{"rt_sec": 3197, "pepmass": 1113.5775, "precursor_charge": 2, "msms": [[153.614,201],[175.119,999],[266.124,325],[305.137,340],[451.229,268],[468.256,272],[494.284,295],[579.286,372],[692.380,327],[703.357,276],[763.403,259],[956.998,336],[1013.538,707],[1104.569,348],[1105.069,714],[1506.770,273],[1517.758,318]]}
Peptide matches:
* AEIHQLATETGLEIPEYRR - 85%
Formula: C97H156N28O32; Matched intensity: 88%; Backbone bonds with an ion: 9 of 18; Observed mass: 2225.140 Da; Residues the ladder does not order: A1-E2, T8-I14, P15-E16, Y17-R18
Assignments:
- y1, 175.12
- HQ internal, 266.12
- b4, 451.23
- y3, 494.28
- b5, 579.29
- b6, 692.38
- y5-NH3, 703.36
- b7, 763.40
- y16++, 957.00
- y17++, 1013.54
- precursor-H2O++, 1104.57
- precursor-NH3++, 1105.07
- b14, 1506.77
- y13-NH3, 1517.76

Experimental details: This sample is of Hyphomicrobium sp. MC8b origin. Cleavage enzyme: trypsin. Data were collected on Q Exactive HF.